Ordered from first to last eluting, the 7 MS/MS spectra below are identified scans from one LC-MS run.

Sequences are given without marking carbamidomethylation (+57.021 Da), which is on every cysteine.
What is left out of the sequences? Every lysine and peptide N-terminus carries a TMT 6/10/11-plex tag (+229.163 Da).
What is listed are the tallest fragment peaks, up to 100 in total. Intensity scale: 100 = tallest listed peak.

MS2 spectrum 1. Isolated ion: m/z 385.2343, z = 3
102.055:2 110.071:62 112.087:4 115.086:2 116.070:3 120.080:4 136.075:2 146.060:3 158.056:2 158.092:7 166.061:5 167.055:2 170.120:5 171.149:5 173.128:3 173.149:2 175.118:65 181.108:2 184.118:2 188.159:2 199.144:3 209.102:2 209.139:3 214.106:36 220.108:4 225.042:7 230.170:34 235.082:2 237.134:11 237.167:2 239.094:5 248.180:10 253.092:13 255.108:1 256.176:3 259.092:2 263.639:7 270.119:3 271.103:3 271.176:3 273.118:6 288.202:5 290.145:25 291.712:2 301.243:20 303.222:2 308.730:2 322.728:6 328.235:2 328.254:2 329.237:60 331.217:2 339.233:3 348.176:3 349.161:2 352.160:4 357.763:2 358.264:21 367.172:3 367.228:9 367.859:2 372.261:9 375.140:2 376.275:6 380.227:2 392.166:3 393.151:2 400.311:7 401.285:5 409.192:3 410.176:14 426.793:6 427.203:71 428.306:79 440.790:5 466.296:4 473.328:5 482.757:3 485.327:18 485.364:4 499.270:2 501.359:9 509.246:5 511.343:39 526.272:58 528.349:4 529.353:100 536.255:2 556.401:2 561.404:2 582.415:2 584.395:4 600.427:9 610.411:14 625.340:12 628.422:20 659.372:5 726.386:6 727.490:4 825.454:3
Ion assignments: [(110.071, "imm H"), (112.087, "imm R-NH3"), (158.092, "y1-NH3"), (171.149, "VV-CO internal"), (175.118, "y1"), (199.144, "VV internal"), (209.139, "VH-CO internal"), (214.106, "y3(2+)"), (230.170, "tag ion"), (237.134, "VH internal"), (253.092, "HD internal"), (263.639, "y4(2+)"), (273.118, "y2-NH3"), (290.145, "y2"), (301.243, "a1"), (329.237, "b1"), (352.160, "VHD internal"), (400.311, "a2"), (409.192, "y3-H2O"), (410.176, "y3-NH3"), (427.203, "y3"), (428.306, "b2"), (501.359, "a3"), (509.246, "y4-NH3"), (511.343, "b3-H2O"), (526.272, "y4"), (529.353, "b3"), (600.427, "a4"), (610.411, "b4-H2O"), (625.340, "y5"), (628.422, "b4"), (726.386, "y6"), (727.490, "b5"), (825.454, "y7")]
Call: VVTVVHDR, probability 99%

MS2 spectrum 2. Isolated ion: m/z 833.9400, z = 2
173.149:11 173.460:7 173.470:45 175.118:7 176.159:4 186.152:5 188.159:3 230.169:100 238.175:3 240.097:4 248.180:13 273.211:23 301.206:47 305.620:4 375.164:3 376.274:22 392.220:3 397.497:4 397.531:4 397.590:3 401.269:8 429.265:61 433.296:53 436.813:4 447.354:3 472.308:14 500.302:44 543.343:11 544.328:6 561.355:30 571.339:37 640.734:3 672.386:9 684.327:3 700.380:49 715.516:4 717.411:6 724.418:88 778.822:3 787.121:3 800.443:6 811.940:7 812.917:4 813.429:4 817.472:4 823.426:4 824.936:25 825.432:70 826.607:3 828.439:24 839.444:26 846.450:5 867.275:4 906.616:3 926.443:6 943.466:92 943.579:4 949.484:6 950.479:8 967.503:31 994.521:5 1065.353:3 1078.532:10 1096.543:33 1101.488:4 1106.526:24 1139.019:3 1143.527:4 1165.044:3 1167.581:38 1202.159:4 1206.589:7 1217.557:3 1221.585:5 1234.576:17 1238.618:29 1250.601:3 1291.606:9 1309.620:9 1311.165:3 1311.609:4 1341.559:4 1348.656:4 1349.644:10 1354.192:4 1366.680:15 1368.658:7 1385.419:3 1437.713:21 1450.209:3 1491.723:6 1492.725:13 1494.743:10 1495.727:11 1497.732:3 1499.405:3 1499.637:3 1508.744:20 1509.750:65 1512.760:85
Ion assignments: [(230.169, "tag ion"), (273.211, "a1"), (301.206, "b1"), (376.274, "y1"), (401.269, "a2"), (429.265, "b2"), (433.296, "y2"), (472.308, "a3"), (500.302, "b3"), (543.343, "y3-H2O"), (544.328, "y3-NH3"), (561.355, "y3"), (571.339, "b4"), (672.386, "a5"), (700.380, "b5"), (724.418, "y4"), (800.443, "a6"), (824.936, "precursor-H2O(2+)"), (825.432, "precursor-NH3(2+)"), (828.439, "b6"), (839.444, "y5"), (926.443, "b7-NH3"), (943.466, "b7"), (949.484, "y6-H2O"), (950.479, "y6-NH3"), (967.503, "y6"), (1078.532, "y7-H2O"), (1096.543, "y7"), (1106.526, "b8"), (1167.581, "y8"), (1206.589, "a9"), (1217.557, "b9-NH3"), (1221.585, "y9-NH3"), (1234.576, "b9"), (1238.618, "y9"), (1291.606, "b10"), (1348.656, "y10-H2O"), (1349.644, "y10-NH3"), (1366.680, "y10")]
Call: AQAAEQDYQGK, probability 99%

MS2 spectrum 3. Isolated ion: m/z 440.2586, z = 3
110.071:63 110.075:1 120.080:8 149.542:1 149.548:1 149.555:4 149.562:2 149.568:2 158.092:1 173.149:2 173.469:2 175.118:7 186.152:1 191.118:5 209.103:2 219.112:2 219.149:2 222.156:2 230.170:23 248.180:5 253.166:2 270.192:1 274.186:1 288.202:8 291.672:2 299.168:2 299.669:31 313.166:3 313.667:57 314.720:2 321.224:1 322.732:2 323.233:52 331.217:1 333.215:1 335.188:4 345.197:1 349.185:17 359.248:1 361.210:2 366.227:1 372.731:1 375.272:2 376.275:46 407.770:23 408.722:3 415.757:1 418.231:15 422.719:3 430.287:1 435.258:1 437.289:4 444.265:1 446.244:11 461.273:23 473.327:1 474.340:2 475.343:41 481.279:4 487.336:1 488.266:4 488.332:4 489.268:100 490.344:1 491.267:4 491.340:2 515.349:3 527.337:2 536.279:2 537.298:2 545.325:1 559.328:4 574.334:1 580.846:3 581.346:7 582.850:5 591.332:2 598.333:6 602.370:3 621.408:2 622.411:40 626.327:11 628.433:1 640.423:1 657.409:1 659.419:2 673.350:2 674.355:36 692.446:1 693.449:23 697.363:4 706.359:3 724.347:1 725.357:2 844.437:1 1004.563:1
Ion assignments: [(110.071, "imm H"), (120.080, "imm F"), (191.118, "AF-CO internal"), (209.103, "AH internal"), (219.112, "AF internal"), (230.170, "tag ion"), (313.667, "b4(2+)"), (333.215, "a1"), (349.185, "b5(2+)"), (359.248, "y1-NH3"), (361.210, "b1"), (376.275, "y1"), (415.757, "y5(2+)"), (418.231, "b2"), (422.719, "b6(2+)"), (461.273, "a3"), (475.343, "y2"), (489.268, "b3"), (598.333, "a4"), (622.411, "y3"), (626.327, "b4"), (693.449, "y4"), (697.363, "b5"), (844.437, "b6")]
Call: MGAHAFVK, probability 90%

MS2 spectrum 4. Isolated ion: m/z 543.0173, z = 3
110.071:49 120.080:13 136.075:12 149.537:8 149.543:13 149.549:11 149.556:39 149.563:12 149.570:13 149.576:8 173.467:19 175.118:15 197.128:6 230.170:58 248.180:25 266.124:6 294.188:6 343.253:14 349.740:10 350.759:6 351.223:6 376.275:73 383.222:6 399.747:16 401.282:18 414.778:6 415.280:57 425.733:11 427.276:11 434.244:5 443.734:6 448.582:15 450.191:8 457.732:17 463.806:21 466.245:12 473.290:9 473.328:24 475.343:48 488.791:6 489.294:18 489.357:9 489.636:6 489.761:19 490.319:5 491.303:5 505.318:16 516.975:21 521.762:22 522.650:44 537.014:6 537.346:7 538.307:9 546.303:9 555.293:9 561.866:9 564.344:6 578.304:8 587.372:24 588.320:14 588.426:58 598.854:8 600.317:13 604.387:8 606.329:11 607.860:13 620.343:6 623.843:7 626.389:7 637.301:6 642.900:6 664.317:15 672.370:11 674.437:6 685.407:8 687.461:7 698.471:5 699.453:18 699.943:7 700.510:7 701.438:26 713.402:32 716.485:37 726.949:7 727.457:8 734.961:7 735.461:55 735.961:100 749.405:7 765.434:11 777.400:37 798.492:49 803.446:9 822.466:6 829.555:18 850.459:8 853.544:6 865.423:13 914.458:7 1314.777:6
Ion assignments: [(230.170, "tag ion"), (343.253, "b1"), (350.759, "b2(2+)"), (351.223, "y4(2+)"), (376.275, "y1"), (399.747, "y5(2+)"), (415.280, "b3(2+)"), (463.806, "b4(2+)"), (505.318, "y2"), (537.014, "precursor-H2O(3+)"), (537.346, "precursor-NH3(3+)"), (561.866, "b6(2+)"), (604.387, "y3"), (626.389, "b7(2+)"), (642.900, "y7(2+)"), (700.510, "b2"), (701.438, "y4"), (798.492, "y5"), (829.555, "b3")]
Call: LKEPPVEK, probability 99%
Likely interfering peptide: M[+15.9949]EGTLHQLVK, charge 3, m/z 543.98; its peaks: y2 475.343, y3 588.426, b4 664.317, y4 716.485, b5 777.400, y5 853.544, b6 914.458

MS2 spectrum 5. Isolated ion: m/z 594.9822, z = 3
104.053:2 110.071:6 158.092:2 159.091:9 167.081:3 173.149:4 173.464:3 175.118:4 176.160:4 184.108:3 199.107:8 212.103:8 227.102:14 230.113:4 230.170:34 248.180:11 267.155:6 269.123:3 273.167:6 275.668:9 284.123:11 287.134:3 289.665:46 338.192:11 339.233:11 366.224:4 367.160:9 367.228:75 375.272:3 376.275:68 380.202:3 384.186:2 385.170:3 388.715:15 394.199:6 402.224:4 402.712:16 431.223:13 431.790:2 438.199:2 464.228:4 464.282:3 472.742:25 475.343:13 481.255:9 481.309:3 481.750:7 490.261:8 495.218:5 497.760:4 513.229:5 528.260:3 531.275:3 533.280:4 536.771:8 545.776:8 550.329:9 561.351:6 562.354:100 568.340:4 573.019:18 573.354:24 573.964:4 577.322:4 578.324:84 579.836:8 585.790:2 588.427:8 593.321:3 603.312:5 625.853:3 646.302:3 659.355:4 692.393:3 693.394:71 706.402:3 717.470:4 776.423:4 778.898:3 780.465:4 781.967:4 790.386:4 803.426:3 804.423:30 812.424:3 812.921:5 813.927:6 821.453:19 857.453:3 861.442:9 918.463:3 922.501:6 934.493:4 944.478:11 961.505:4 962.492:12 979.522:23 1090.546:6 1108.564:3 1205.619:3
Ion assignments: [(104.053, "imm M"), (110.071, "imm H"), (159.091, "imm W"), (184.108, "PN-CO internal"), (199.107, "PE-CO internal"), (212.103, "PN internal"), (227.102, "PE internal"), (230.113, "TQ internal"), (230.170, "tag ion"), (269.123, "GTQ-H2O internal"), (273.167, "y2-NH3(2+)"), (284.123, "PEG internal"), (287.134, "GTQ internal"), (289.665, "b3(2+)"), (338.192, "b4(2+)"), (339.233, "a1"), (367.228, "b1"), (376.275, "y1"), (385.170, "PEGT internal"), (394.199, "b5-NH3(2+)"), (402.712, "b5(2+)"), (431.223, "b6(2+)"), (438.199, "PNPE internal"), (464.282, "b2"), (472.742, "b7-H2O(2+)"), (481.255, "y6-H2O(2+)"), (481.750, "b7(2+)"), (490.261, "y6(2+)"), (495.218, "PNPEG internal"), (513.229, "PEGTQ internal"), (536.771, "b8-H2O(2+)"), (545.776, "b8(2+)"), (550.329, "a3"), (562.354, "y2"), (578.324, "b3"), (603.312, "y8(2+)"), (693.394, "y3"), (776.423, "a5"), (804.423, "b5"), (821.453, "y4"), (861.442, "b6"), (922.501, "y5"), (934.493, "a7"), (944.478, "b7-H2O"), (961.505, "y6-H2O"), (962.492, "b7"), (979.522, "y6"), (1090.546, "b8"), (1108.564, "y7"), (1205.619, "y8")]
Call: HPNPEGTQMWK, probability 99%

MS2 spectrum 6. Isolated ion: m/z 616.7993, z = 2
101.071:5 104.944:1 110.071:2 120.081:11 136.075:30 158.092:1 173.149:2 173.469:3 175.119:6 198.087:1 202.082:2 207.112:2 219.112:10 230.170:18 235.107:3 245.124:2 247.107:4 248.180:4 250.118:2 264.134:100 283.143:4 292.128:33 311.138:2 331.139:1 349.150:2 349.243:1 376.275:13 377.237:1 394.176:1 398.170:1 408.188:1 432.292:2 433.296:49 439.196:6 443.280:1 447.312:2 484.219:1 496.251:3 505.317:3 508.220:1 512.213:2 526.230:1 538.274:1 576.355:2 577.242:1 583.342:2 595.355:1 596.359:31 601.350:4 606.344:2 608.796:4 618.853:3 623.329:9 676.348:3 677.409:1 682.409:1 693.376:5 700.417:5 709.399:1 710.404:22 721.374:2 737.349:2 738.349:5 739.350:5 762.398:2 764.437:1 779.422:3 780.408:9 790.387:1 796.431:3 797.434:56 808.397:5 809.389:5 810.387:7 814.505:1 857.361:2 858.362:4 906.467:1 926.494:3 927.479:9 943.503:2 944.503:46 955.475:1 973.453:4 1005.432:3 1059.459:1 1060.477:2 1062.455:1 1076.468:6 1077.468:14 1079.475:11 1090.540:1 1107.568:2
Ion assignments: [(120.081, "imm F"), (136.075, "imm Y"), (158.092, "y1-NH3"), (175.119, "y1"), (230.170, "tag ion"), (245.124, "y2-NH3"), (349.243, "a1"), (377.237, "b1"), (408.188, "y3-NH3"), (496.251, "y4"), (737.349, "b4")]
Call: FCAEAYSR, probability 90%

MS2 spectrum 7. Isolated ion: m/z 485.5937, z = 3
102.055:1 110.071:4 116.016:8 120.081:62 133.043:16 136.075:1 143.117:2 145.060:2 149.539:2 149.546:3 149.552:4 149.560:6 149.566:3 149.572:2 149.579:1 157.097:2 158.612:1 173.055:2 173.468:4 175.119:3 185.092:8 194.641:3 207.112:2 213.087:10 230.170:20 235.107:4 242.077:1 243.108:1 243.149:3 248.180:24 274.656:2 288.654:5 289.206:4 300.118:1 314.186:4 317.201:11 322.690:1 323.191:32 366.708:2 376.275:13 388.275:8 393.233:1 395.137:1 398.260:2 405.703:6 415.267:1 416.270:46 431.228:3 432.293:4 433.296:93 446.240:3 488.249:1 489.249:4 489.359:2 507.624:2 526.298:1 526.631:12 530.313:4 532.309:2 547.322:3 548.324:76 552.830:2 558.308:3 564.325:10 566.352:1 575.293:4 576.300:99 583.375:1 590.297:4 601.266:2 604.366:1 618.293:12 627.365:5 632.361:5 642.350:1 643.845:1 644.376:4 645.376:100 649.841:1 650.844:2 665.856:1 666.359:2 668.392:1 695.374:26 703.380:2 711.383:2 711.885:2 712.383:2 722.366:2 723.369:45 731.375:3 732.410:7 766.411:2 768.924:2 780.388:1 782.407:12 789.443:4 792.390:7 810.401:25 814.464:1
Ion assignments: [(120.081, "imm F"), (133.043, "imm C(cam)"), (145.060, "DG-CO internal"), (157.097, "SP-CO internal"), (173.055, "DG internal"), (185.092, "SP internal"), (207.112, "FS-CO internal"), (213.087, "PD internal"), (230.170, "tag ion"), (235.107, "FS internal"), (289.206, "a1"), (300.118, "SPD internal"), (314.186, "y4-H2O(2+)"), (317.201, "b1"), (323.191, "y4(2+)"), (366.708, "y5(2+)"), (376.275, "y1"), (388.275, "a2"), (395.137, "CFS internal"), (398.260, "b2-H2O"), (416.270, "b2"), (433.296, "y2"), (530.313, "y3-H2O"), (548.324, "y3"), (576.300, "b3"), (627.365, "y4-H2O"), (645.376, "y4"), (695.374, "a4"), (723.369, "b4"), (732.410, "y5"), (782.407, "a5"), (792.390, "b5-H2O"), (810.401, "b5")]
Call: SVCFSPDGK, probability 99%

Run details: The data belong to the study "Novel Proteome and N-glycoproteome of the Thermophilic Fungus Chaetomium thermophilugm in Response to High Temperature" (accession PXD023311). In terms of species, the sample is from Thermochaetoides thermophila. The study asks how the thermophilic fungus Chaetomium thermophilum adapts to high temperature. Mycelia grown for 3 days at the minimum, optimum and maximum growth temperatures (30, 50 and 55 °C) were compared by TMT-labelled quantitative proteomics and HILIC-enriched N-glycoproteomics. Recorded for this sample: strain: CGMCC 3.17990; material: mycelium; medium: CCM medium; time: 3 days growth; temperature: 30, 50 and 55 °C mixed in one TMT set; fraction: 6. Protein digestion was performed with trypsin. Acquisition details: instrument Q Exactive Plus, fragmentation HCD.